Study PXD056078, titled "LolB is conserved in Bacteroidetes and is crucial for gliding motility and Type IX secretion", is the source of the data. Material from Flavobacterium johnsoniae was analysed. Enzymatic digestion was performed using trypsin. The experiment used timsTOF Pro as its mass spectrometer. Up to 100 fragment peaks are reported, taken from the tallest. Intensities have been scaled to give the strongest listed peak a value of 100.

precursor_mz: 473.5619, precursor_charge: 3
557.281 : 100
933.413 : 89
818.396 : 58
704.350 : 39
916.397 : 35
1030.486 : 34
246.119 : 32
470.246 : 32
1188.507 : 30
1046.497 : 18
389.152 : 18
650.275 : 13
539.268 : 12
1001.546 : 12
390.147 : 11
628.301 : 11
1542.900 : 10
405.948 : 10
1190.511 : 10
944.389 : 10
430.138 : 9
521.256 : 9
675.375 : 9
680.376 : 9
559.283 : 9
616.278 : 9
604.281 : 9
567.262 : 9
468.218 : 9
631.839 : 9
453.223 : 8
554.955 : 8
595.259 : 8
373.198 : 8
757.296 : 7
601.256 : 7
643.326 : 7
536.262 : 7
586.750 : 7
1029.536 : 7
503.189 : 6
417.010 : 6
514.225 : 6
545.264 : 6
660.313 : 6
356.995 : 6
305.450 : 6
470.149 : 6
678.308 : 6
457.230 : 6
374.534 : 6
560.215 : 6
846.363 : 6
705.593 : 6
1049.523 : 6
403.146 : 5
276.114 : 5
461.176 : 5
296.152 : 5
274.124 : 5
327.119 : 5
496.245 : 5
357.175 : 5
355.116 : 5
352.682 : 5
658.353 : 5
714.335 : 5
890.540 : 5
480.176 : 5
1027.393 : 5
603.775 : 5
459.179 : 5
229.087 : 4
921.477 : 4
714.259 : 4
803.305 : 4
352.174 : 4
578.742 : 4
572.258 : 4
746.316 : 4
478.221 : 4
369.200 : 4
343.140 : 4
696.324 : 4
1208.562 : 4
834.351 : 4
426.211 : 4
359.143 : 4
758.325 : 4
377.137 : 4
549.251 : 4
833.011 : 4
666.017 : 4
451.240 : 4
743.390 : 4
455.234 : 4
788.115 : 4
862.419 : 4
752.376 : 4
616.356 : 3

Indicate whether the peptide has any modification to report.
Yes, the peptide bears carbamidomethylation on C3.

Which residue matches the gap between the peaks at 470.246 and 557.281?
Observed 87.035, residue mass 87.032, matched to serine (S).

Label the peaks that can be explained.
274.124 -> int(IC(+57.02)), 352.174 -> y_3-NH3, 352.682 -> y_6++, 369.200 -> y_3, 389.152 -> int(C(+57.02)LD), 453.223 -> y_4-NH3, 470.246 -> y_4, 539.268 -> y_5-H2O, 557.281 -> y_5, 595.259 -> y_10-NH3++, 603.775 -> y_10++, 660.313 -> y_11++, 704.350 -> y_6, 818.396 -> y_7, 862.419 -> b_7, 916.397 -> y_8-NH3, 933.413 -> y_8, 1046.497 -> y_9, 1188.507 -> y_10-H2O

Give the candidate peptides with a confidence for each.
VIC(+57.02)LDNFSTGHR
Est. probability: 0.90
Lower-ranked matches: none close